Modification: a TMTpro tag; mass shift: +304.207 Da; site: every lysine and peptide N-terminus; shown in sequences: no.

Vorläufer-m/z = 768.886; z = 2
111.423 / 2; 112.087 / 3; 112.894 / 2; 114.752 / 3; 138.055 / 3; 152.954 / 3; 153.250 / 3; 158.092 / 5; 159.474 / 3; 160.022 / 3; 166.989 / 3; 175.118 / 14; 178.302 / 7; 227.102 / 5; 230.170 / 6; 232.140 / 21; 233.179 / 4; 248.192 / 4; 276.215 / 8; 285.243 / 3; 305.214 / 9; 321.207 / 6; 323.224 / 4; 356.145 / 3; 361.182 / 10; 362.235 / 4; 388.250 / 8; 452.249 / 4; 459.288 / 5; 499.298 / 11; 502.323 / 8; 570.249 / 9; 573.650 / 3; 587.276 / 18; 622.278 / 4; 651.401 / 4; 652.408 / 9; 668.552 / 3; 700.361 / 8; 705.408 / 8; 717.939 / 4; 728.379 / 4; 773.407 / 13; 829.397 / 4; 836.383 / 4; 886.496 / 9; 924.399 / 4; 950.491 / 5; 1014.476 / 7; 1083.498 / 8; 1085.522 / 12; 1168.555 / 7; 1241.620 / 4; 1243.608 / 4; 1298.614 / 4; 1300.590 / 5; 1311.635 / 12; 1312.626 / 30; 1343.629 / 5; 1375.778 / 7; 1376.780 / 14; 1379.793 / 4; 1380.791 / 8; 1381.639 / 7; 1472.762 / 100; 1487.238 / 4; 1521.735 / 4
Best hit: M(+15.99)AGQEIPEEGR, 99%
PTMs: oxidation on M1
Calculated monoisotopic mass: 1535.7574 Da
Share of listed intensity explained: 30%
Bonds covered: 8 of 10
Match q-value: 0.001
Source protein: WW domain-binding protein 11 (Wbp11, Q923D5)
Protein positions: 337-347
Precursor neutral mass: 1535.757 Da
Peaks accounted for: immonium R-NH3 112.087 | y1-NH3 158.092 | y1 175.118 | y2 232.140 | tag ion 305.214 | internal-PEE 356.145 | y3 361.182 | b1 452.249 | b2-CH4SO 459.288 | y5-NH3 570.249 | y5 587.276 | y6 700.361 | b5-CH4SO 773.407 | y7 829.397 | b6-CH4SO 886.496 | b6 950.491 | y9 1014.476 | y10 1085.522

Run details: The analysed material came from Mus musculus. Conditions of this sample: strain: C57BL/6J; genotype: wild type; mixed in run: ages 6, 15, 24 and 30 months. Protease for the digest: trypsin. Measurements were performed with Orbitrap Fusion Lumos as the instrument.